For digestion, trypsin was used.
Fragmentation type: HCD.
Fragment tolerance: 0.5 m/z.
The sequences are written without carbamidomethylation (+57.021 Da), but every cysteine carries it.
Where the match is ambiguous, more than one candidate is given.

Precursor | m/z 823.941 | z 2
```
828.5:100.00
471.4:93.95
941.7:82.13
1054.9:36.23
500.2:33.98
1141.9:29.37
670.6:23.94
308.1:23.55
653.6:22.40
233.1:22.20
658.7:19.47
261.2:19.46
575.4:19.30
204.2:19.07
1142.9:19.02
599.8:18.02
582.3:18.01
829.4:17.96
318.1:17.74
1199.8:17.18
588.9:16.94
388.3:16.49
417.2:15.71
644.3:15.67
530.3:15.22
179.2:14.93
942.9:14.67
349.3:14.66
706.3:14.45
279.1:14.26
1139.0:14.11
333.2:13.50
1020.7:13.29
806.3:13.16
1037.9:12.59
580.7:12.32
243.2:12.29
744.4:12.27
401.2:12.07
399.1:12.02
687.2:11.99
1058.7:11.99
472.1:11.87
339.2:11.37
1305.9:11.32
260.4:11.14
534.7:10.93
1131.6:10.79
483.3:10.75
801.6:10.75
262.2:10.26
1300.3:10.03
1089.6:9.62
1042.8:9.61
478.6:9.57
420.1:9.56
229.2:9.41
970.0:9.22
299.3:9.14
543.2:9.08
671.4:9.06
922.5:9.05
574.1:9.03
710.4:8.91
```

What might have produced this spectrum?
STGPYSLITQQPLGGK (prob. 99%)

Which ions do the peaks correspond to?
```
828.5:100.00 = y8
471.4:93.95 = y5
941.7:82.13 = y9
1054.9:36.23 = y10
500.2:33.98 = none
1141.9:29.37 = y11
670.6:23.94 = none
308.1:23.55 = none
653.6:22.40 = none
233.1:22.20 = none
658.7:19.47 = none
261.2:19.46 = y3
575.4:19.30 = b6-18
204.2:19.07 = y2
1142.9:19.02 = y11 13C
599.8:18.02 = none
582.3:18.01 = none
829.4:17.96 = y8 13C
318.1:17.74 = none
1199.8:17.18 = none
588.9:16.94 = none
388.3:16.49 = none
417.2:15.71 = none
644.3:15.67 = none
530.3:15.22 = none
179.2:14.93 = none
942.9:14.67 = none
349.3:14.66 = none
706.3:14.45 = b7
279.1:14.26 = none
1139.0:14.11 = none
333.2:13.50 = none
1020.7:13.29 = none
806.3:13.16 = none
1037.9:12.59 = none
580.7:12.32 = none
243.2:12.29 = y3-18
744.4:12.27 = none
401.2:12.07 = none
399.1:12.02 = none
687.2:11.99 = none
1058.7:11.99 = none
472.1:11.87 = none
339.2:11.37 = none
1305.9:11.32 = none
260.4:11.14 = none
534.7:10.93 = none
1131.6:10.79 = none
483.3:10.75 = none
801.6:10.75 = b8-18
262.2:10.26 = none
1300.3:10.03 = none
1089.6:9.62 = none
1042.8:9.61 = none
478.6:9.57 = none
420.1:9.56 = none
229.2:9.41 = none
970.0:9.22 = none
299.3:9.14 = none
543.2:9.08 = none
671.4:9.06 = none
922.5:9.05 = none
574.1:9.03 = none
710.4:8.91 = y7-17
```